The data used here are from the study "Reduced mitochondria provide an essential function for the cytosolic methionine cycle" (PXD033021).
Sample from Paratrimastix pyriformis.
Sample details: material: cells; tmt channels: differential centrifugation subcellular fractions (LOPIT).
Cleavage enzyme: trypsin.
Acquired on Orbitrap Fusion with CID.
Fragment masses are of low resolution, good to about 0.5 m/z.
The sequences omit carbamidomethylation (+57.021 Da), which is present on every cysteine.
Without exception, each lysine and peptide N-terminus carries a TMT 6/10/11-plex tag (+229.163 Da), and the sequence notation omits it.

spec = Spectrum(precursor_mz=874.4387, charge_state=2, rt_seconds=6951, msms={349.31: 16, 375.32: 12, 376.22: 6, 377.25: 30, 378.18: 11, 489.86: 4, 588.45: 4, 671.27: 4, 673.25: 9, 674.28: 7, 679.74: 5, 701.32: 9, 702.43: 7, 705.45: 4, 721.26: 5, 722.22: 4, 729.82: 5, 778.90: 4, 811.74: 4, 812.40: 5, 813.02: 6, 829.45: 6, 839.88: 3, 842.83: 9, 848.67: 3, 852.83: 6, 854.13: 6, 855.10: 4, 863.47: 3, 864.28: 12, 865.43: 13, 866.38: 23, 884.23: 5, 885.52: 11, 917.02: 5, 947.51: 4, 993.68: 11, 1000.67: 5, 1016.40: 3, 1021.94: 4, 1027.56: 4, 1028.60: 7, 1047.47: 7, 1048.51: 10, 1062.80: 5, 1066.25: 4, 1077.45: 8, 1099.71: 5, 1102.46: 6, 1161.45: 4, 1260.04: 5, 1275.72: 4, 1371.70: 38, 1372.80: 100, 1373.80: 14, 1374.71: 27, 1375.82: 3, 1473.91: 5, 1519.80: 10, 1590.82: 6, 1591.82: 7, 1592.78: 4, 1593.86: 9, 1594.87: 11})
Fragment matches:
- 349.31: a1+
- 375.32: y3+
- 377.25: b1+
- 378.18: b1+ M+1
- 588.45: b3+
- 673.25: a4+
- 701.32: b4+
- 721.26: y6+
- 864.28: b5+
- 865.43: precursor-H2O++
- 1027.56: b6+
- 1047.47: y8+
- 1371.70: y11+
Assignment: FPNLYYACDVTR
Confidence: 99%
Other possibilities: none in contention
Formula: C77[13C]4H119N18[15N]O22S; Precursor error: +1.5 ppm; Share of listed intensity explained: 28%